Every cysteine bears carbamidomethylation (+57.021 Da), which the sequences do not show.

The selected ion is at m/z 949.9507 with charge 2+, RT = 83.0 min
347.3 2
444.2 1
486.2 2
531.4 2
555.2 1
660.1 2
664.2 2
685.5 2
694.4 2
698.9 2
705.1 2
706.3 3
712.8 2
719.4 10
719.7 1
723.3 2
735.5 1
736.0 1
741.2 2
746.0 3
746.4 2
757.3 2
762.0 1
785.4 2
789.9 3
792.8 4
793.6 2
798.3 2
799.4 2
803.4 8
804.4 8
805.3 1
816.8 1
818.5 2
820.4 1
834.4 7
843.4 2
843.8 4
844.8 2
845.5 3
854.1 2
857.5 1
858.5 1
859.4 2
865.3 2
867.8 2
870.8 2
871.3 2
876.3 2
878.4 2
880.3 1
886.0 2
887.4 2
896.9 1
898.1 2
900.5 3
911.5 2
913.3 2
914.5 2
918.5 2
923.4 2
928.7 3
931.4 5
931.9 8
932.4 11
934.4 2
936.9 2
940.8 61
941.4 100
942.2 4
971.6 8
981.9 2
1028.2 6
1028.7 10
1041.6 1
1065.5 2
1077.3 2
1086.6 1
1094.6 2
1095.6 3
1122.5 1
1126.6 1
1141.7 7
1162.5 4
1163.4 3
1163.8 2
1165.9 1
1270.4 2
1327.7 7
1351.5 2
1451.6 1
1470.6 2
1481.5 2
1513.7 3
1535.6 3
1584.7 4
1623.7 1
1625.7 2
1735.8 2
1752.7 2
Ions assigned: 719.4 y7; 741.2 b7-NH3; 757.3 y15++; 792.8 y16++; 834.4 y8; 900.5 a9; 941.4 precursor-H2O++; 971.6 y9; 1028.7 y10; 1141.7 y11; 1162.5 b11-H2O; 1327.7 y13; 1351.5 b13-NH3; 1513.7 y15; 1535.6 b15-NH3; 1584.7 y16; 1735.8 b17-NH3
Hits:
1) QWAGEGELGHDGMIASLK (secure, 99%)
PTMs: none; Formula: C82H127N23O27S; Calculated mass: 1897.8992 Da; Bond coverage: 8 of 17; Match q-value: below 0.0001; Species: Prymnesium parvum; Measured neutral mass: 1897.887 Da

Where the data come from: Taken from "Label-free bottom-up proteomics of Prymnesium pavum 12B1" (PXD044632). Taxon: Prymnesium parvum. Recorded for this sample: strain: 12B1; material: lyophilized cell pellet; extract: tryptic peptides (urea/SDS lysate). Proteins were cut into peptides with trypsin. Instrument: Orbitrap Fusion (fragmentation by CID). Fragment masses are of low resolution, good to about 0.5 m/z.